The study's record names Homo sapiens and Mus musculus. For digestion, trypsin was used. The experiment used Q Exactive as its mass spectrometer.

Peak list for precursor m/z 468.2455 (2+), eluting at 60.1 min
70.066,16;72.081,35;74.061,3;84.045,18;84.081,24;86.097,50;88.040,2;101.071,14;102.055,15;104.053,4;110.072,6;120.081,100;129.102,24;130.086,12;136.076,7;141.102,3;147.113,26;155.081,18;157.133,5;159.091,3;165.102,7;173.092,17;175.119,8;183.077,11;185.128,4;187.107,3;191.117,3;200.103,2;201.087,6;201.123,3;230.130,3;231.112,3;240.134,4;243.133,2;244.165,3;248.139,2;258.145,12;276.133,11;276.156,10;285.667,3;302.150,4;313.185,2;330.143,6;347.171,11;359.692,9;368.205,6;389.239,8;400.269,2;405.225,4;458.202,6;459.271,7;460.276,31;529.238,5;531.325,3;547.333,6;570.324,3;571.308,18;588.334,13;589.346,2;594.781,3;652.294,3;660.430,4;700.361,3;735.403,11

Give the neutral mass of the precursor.
Taking the proton mass 1.00728 off the m/z and then multiplying by 2 gives 934.476 Da.

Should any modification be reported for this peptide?
The answer is no.

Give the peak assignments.
y1 at 147.113 | y2 at 276.156 | y3 at 389.239 | y4 at 460.276 | y5 at 588.334 | y6 at 735.403 | y6 2+ at 368.205 | b2 at 201.087 | y1-H2O at 129.102 | y1-NH3 at 130.086 | y2-H2O at 258.145 | y5-H2O at 570.324 | y5-NH3 at 571.308 | y5-H2O 2+ at 285.667 | y6-NH3 2+ at 359.692 | b2-H2O at 183.077 | b3-H2O at 330.143 | b4-H2O at 458.202 | b5-H2O at 529.238 | a1 at 102.055 | a2 at 173.092 | int AL-CO at 157.133 | int AL at 185.128 | int QA at 200.103 | int LE at 243.133 | int FQ-CO at 248.139 | int FQ at 276.133 | int QAL at 313.185 | int AFQ at 347.171 | imm E-H2O at 84.045 | imm K-NH3 at 84.081 | imm L/I at 86.097 | imm Q at 101.071 | imm F at 120.081

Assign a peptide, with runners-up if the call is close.
EAFQALEK
Probability correct: 0.99
Runners-up: none close

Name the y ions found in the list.
y1, y2, y3, y4, y5 and y6.

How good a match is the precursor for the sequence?
The computed m/z is 468.2453; the error is therefore +0.5 ppm.